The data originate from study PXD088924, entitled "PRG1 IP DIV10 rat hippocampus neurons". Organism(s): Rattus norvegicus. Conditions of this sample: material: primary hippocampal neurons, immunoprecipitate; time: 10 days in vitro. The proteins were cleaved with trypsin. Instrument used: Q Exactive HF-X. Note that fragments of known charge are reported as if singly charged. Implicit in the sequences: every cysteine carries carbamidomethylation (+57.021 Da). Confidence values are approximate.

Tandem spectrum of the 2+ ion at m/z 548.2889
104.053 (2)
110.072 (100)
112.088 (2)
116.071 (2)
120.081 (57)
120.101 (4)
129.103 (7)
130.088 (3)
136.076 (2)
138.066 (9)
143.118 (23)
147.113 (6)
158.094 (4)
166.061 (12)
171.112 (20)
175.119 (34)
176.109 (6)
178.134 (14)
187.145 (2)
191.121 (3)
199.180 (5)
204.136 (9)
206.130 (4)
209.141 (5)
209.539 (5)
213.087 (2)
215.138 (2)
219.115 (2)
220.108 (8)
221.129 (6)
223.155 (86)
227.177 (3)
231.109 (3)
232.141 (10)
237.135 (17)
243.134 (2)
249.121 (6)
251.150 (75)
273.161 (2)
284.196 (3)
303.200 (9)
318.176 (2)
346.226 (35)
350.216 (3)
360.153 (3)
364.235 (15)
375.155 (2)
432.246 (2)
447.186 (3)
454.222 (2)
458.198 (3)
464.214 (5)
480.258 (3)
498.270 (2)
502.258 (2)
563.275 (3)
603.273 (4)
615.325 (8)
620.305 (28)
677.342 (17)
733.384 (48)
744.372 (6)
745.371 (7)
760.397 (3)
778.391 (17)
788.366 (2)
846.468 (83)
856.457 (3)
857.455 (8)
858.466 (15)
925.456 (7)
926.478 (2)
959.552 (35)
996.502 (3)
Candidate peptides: {"IGFTGSTEVGK": "firm"}
PTMs: none; Intensity explained: 20%; Order not shown by the fragments: I1-G2, G5-S6
Assigned peaks: imm F at 120.081, y1-H2O at 129.103, y1-NH3 at 130.088, a2 at 143.118, y1 at 147.113, b2 at 171.112, y2 at 204.136, y3 at 303.200, b3 at 318.176, y4 at 432.246, y9-H2O++ at 454.222, b6 at 563.275, y7 at 677.342, y8-H2O at 760.397, y8 at 778.391, y9 at 925.456